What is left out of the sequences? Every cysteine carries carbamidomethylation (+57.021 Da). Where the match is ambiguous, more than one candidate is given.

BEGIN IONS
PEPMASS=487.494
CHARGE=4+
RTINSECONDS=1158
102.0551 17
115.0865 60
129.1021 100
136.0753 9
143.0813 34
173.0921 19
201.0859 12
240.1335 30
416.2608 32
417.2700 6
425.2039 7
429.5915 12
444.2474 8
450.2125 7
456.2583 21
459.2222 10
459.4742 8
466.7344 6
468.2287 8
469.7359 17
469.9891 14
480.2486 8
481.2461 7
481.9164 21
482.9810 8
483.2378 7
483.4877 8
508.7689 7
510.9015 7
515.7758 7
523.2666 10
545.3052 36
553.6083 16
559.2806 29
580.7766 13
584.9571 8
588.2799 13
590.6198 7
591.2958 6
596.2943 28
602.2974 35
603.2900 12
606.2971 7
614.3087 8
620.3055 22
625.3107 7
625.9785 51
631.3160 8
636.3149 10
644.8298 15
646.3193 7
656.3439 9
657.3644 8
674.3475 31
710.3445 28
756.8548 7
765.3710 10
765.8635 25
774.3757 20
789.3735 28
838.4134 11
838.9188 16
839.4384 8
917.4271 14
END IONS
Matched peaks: 416.2608 y3 +QRL | 545.3052 y4 +E | 674.3475 y5 +E | 789.3735 y6 +D | 917.4271 y7 +Q | 459.2222 y7++ | 523.2666 y8++ +K | 580.7766 y9++ +D | 644.8298 y10++ +K | 710.3445 y11++ +M | 774.3757 y12++ +Q | 838.4134 y13++ +K | 559.2806 y13+++ | 602.2974 y14+++ +E | 625.9785 y15+++ +A | 469.7359 y15++++ | 143.0813 b2 +AA | 515.7758 b9++ | 425.2039 b11+++ +QD | 468.2287 b12+++ +E | 656.3439 y5-H2O | 450.2125 y7-H2O++ | 636.3149 y10-NH3++ | 765.3710 y12-H2O++ | 765.8635 y12-NH3++ | 115.0865 a2 | 483.2378 parent-NH3++++ | 173.0921 AE-CO internal | 201.0859 AE internal | 102.0551 Imm-E | 469.9891 y15++++ isotope | 483.4877 parent-NH3++++ isotope | 838.9188 y13++ isotope
Proposed peptide: AAEKQMKDKQDEEQRL (0.99)
Modifications: none
Protein: Calreticulin (CALR, P27797)
Order taken from the database: Q14-L16

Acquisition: In terms of species, the sample is from Homo sapiens. Fragmentation was done with HCD.